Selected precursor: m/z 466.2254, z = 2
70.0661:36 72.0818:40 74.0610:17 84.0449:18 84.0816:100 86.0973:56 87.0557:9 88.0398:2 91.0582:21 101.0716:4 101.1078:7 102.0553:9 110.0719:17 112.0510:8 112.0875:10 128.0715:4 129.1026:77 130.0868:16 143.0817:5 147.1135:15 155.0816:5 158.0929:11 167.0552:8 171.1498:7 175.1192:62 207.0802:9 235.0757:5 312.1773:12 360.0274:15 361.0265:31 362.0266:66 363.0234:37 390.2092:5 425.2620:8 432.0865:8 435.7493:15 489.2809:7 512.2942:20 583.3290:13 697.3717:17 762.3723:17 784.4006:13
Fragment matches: 86.0973 immonium L/I, 87.0557 immonium N, 110.0719 immonium H, 112.0875 immonium R-NH3, 158.0929 y1-NH3+, 175.1192 y1+, 207.0802 a2+, 235.0757 b2+, 312.1773 y2+, 425.2620 y3+, 512.2942 y4+, 583.3290 y5+, 697.3717 y6+, 784.4006 y7+
Proposed peptides:
1. M[Oxidation]SNASLHR	confident
Modifications: oxidation on M1
Molecular formula: C36H62N14O13S
Calculated mass: 930.4341 Da
Intensity explained: 30%
Bond coverage: 7 of 7
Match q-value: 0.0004
From protein: ATP-dependent zinc metallopeptidase (LMXM_31_1500, E9B2S6)
Organism: Leishmania mexicana
Neutral mass: 930.436 Da
Order taken from the database: none

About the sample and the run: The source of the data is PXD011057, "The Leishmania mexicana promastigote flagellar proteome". The sample derives from Leishmania mexicana MHOM/GT/2001/U1103. The study defines the protein composition of the Leishmania mexicana promastigote flagellum. Promastigotes were deflagellated by calcium shock and mechanical shearing; isolated flagella and deflagellated cell bodies were each split into detergent-soluble and detergent-insoluble fractions, and the four fractions were compared by label-free spectral index quantitation (SINQ) to find proteins enriched in each. Conditions of this sample: run type: fraction series; time: promastigote stage; material: deflagellated cell bodies; extract: detergent-soluble (1% octylglucoside supernatant); fraction: gel slice 3. Protease: trypsin. Run on Q Exactive.